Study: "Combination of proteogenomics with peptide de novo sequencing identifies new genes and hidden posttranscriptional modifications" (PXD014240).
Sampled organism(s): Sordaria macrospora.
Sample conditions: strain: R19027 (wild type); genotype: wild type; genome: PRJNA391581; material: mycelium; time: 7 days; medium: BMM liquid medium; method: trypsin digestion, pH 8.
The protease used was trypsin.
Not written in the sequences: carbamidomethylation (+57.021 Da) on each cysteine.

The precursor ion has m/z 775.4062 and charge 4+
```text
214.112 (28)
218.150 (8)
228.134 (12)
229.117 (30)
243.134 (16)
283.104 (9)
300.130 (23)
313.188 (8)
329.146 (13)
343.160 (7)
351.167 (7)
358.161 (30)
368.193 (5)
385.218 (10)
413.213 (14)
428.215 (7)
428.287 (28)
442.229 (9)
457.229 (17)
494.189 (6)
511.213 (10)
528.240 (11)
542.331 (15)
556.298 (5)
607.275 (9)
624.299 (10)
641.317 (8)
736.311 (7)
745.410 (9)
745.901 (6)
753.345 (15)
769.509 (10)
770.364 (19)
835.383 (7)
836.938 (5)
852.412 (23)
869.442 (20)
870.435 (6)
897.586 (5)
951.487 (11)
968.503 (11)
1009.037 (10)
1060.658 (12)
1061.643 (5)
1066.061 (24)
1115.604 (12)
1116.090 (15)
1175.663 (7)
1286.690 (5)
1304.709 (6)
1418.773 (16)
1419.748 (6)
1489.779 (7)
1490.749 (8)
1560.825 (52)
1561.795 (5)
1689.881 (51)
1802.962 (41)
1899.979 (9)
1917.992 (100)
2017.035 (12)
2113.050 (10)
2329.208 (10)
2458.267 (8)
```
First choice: ANNLDIEVVNVDLEAANEDYKKVNPLAK
Match probability: 99%
Other contenders: none found
Modifications: none
Chemical formula: C135H220N36O47
Error: +0.8 ppm
Backbone bonds with an ion: 21 of 27
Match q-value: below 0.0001
From protein: Uncharacterized protein (SMACR_02671, A0A8S9A356)
Protein positions: 24-51
Organism: Sordaria macrospora
Observed mass: 3097.596 Da
Assigned peaks:
1917.99	y17
1560.83	y14
1689.88	y15
1802.96	y16
229.12	internal LD
358.16	internal DIE
428.29	y4
1066.06	y19 2+
300.13	b3
852.41	b8-NH3
869.44	b8
770.36	b7
457.23	internal DIEV
1418.77	y12
243.13	internal IE
542.33	y5
753.35	b7-NH3
413.21	b4
329.15	internal NVD
1060.66	y9
1115.60	y20 2+
2017.04	y18
228.13	internal NL
951.49	b9-NH3
528.24	b5
968.50	b9
1009.04	y18 2+
2329.21	y21
2113.05	y19-H2O
385.22	a4
511.21	b5-NH3
624.30	b6-NH3
283.10	b3-NH3
745.41	y13 2+
442.23	internal EVVN
1899.98	y17-H2O
2458.27	y22
218.15	y2
313.19	internal VVN
641.32	b6
1175.66	y10
343.16	internal NLD
1489.78	y13
428.22	internal VNVD
1304.71	y11
836.94	y15-NH3 2+
1286.69	y11-H2O
897.59	y8